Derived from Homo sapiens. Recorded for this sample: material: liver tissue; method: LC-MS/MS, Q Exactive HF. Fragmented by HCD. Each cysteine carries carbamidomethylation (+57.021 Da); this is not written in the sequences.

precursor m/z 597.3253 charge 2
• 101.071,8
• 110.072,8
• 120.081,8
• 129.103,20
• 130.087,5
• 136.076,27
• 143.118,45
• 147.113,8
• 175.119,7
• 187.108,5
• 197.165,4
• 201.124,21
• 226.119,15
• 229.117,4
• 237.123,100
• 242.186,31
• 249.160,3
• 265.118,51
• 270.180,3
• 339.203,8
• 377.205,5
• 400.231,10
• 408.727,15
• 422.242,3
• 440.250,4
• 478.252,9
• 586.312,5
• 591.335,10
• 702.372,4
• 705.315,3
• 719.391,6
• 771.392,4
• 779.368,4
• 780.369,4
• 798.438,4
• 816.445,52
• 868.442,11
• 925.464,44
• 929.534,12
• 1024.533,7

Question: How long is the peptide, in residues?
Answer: 10 amino acid residues.

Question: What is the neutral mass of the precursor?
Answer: 1192.636 Da, the result of (m/z minus 1.00728) times 2.

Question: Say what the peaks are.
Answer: 101.071 -> Q immonium, 129.103 -> y1-18, 130.087 -> y1-17, 136.076 -> Y immonium, 147.113 -> y1, 226.119 -> int PQ, 237.123 -> a2, 265.118 -> b2, 339.203 -> int LPQ, 377.205 -> y3, 408.727 -> y7^2, 440.250 -> int PQLT, 478.252 -> y4, 591.335 -> y5, 702.372 -> y6-17, 719.391 -> y6, 798.438 -> y7-18, 816.445 -> y7, 929.534 -> y8

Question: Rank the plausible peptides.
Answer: TYLPQLTTEK (99%)

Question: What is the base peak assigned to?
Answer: The peak at m/z 237.123 is a2: the first 2 residues (TY), charge 1+, minus CO.

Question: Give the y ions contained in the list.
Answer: y1, y3, y4, y5, y6, y7 and y8.